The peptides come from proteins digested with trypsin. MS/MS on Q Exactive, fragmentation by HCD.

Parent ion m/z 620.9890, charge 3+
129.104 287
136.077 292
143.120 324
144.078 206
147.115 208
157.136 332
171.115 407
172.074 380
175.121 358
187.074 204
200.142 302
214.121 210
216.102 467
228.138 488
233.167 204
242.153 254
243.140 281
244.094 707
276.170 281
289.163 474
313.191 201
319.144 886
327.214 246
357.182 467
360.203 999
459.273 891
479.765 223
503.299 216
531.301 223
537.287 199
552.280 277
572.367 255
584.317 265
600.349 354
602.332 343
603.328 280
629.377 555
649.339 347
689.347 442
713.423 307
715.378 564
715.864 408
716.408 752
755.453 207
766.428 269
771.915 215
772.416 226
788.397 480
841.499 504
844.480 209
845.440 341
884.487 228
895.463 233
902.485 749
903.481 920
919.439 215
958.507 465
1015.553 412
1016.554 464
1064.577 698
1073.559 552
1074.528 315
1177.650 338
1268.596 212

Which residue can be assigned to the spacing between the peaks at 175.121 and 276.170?
The interval measures 101.049 and matches threonine (T), residue mass 101.048.

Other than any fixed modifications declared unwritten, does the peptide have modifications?
None.

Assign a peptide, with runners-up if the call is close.
NGFIDQIDGIVHFETR - 99%

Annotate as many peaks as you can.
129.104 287 unknown
136.077 292 unknown
143.120 324 unknown
144.078 206 a2
147.115 208 unknown
157.136 332 unknown
171.115 407 unknown
172.074 380 b2
175.121 358 y1
187.074 204 unknown
200.142 302 unknown
214.121 210 unknown
216.102 467 unknown
228.138 488 unknown
233.167 204 unknown
242.153 254 unknown
243.140 281 unknown
244.094 707 unknown
276.170 281 y2
289.163 474 unknown
313.191 201 unknown
319.144 886 b3
327.214 246 unknown
357.182 467 unknown
360.203 999 unknown
459.273 891 unknown
479.765 223 y8++
503.299 216 unknown
531.301 223 unknown
537.287 199 y9++
552.280 277 y4
572.367 255 unknown
584.317 265 unknown
600.349 354 unknown
602.332 343 unknown
603.328 280 unknown
629.377 555 unknown
649.339 347 y11-NH3++
689.347 442 y5
713.423 307 unknown
715.378 564 y12++
715.864 408 unknown
716.408 752 unknown
755.453 207 unknown
766.428 269 unknown
771.915 215 y13++
772.416 226 y13++ isotope
788.397 480 b7
841.499 504 unknown
844.480 209 unknown
845.440 341 y14++
884.487 228 y7-NH3
895.463 233 unknown
902.485 749 unknown
903.481 920 unknown
919.439 215 unknown
958.507 465 y8
1015.553 412 unknown
1016.554 464 unknown
1064.577 698 unknown
1073.559 552 b10
1074.528 315 unknown
1177.650 338 unknown
1268.596 212 unknown